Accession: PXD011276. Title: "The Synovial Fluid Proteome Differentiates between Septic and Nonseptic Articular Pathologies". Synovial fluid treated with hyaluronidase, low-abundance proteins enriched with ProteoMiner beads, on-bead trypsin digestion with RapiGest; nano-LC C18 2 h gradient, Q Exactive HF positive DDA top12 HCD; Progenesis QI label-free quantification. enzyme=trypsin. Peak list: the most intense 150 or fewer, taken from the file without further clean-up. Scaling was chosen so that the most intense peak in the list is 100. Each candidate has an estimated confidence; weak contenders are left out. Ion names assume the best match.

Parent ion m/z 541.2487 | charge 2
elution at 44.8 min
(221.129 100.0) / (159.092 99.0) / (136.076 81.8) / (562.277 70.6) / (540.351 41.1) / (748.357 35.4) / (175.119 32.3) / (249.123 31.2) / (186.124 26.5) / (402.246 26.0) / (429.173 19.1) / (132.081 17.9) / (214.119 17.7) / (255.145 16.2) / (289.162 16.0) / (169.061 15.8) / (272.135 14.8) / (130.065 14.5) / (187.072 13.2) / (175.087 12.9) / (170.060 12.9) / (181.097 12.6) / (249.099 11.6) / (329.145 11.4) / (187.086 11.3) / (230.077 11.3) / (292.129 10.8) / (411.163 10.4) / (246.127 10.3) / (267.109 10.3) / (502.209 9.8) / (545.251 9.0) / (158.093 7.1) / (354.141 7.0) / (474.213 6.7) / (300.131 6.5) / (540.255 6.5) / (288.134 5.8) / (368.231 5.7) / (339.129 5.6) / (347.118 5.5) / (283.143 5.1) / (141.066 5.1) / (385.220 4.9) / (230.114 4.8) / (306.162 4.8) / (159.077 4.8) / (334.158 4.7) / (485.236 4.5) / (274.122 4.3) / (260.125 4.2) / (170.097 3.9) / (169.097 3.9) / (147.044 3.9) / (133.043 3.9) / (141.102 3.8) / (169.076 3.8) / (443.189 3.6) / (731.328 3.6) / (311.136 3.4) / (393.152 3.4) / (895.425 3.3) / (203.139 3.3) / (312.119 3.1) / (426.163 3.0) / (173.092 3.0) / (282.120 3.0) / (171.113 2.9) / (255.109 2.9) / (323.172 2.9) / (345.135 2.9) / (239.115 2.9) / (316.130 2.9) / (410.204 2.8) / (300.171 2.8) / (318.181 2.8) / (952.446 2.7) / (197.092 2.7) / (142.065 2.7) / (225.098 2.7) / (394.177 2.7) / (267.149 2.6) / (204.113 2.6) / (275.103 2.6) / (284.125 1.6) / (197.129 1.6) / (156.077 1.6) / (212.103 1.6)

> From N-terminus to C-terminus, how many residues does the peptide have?
It has 8 residues.

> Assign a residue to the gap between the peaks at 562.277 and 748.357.
The residue mass of tryptophan (W) is 186.079, which matches the gap of 186.080.

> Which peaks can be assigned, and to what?
y1 +R = 175.119, y2 +N = 289.162, y3 +L = 402.246, y4 +C(cam) = 562.277, y5 +W = 748.357, y6 +F = 895.425, y7 +G = 952.446, b2 +EG = 187.072, y1-NH3 = 158.093, y2-NH3 = 272.135, y3-NH3 = 385.220, y4-NH3 = 545.251, y5-NH3 = 731.328, b2-H2O = 169.061, b3-H2O = 316.130, b4-H2O = 502.209, a2 = 159.077, Imm-C(cam) = 133.043, Imm-W = 159.092

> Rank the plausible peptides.
EGFWC(cam)LNR
Est. probability: 0.99

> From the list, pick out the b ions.
b2.

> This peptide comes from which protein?
Cartilage intermediate layer protein (CILP, F7C2J3), residues 126 to 133.